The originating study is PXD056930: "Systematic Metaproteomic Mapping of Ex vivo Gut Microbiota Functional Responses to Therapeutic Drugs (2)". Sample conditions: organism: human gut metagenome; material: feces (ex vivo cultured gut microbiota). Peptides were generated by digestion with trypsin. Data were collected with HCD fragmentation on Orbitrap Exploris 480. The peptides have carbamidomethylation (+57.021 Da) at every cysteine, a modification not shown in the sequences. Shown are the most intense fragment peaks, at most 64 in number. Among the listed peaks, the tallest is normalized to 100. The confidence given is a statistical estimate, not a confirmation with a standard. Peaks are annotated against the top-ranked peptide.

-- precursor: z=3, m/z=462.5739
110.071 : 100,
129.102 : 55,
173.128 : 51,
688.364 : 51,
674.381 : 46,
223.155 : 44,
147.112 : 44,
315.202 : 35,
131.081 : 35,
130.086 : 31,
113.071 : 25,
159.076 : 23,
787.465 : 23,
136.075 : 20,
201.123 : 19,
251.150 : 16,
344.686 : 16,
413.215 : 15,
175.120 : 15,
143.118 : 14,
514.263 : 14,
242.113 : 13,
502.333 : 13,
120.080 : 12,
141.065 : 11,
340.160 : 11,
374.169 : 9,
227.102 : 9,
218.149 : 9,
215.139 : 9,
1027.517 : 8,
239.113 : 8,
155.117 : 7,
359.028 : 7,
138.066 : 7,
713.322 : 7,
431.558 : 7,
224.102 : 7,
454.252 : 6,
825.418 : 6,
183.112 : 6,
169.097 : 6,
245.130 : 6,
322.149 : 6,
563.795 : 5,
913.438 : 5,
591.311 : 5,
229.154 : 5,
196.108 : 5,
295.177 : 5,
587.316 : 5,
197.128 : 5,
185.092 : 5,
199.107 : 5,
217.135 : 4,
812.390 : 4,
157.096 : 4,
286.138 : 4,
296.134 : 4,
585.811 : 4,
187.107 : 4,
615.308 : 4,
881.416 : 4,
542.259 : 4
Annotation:
147.112	y1
218.149	y2
315.202	y3
591.311	y5
688.364	y6
344.686	y6^2+
825.418	y7
413.215	y7^2+
1027.517	y9
514.263	y9^2+
563.795	y10^2+
159.076	b2
129.102	y1-H2O
130.086	y1-NH3
201.123	y2-NH3
141.065	b2-H2O
242.113	b3-H2O
131.081	a2
169.097	internal PA
199.107	internal PE-CO
227.102	internal PE
239.113	internal TH
322.149	internal TTH-H2O
340.160	internal TTH
374.169	internal PEF
542.259	internal PEFPA
110.071	imm(H)
120.080	imm(F)
Candidates:
  GTTVTTHPEFPAK (0.99)
Chemical formula: C62H96N16O20; Monoisotopic mass: 1384.6987 Da; Matched intensity: 58%; Bond coverage: 9 of 12; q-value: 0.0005; Observed mass: 1384.700 Da; Cleavage: one end was not made by the enzyme; Order not fixed by the main ion series: G1-T2, E9-F10